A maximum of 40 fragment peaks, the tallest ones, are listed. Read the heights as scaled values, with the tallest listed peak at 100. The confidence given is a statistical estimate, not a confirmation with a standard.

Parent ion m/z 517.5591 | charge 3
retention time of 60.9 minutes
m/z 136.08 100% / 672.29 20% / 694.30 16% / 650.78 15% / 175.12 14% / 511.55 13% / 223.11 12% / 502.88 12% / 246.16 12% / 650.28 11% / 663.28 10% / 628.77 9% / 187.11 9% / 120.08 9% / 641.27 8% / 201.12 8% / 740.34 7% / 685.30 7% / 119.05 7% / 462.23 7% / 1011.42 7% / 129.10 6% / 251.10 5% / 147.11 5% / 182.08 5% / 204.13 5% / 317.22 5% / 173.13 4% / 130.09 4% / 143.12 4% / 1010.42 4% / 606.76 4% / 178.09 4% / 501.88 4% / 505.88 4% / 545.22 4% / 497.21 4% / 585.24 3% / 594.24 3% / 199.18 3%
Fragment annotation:
y1: 175.12
y2: 246.16
y4: 462.23
y10(2+): 594.24
y11(2+): 650.78
y12(2+): 694.30
b2: 251.10
y10-18(2+): 585.24
y12-18(2+): 685.30
a2: 223.11
parent-18(3+): 511.55
internal SL-28: 173.13
internal SL: 201.12
immonium Y: 136.08
Rank 1: YSLENTLTESEAR with a calcium ion in place of two protons (+37.947 Da) (unlocalised) 0.90
Protein match: Keratin, type I cuticular Ha3-II (KRT33B, Q14525)
Protein positions: 294-306

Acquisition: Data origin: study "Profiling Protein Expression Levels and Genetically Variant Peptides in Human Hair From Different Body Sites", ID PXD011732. Sample source (organism): Homo sapiens. Peptides were produced with trypsin as the protease. Instrument: Q Exactive, HCD.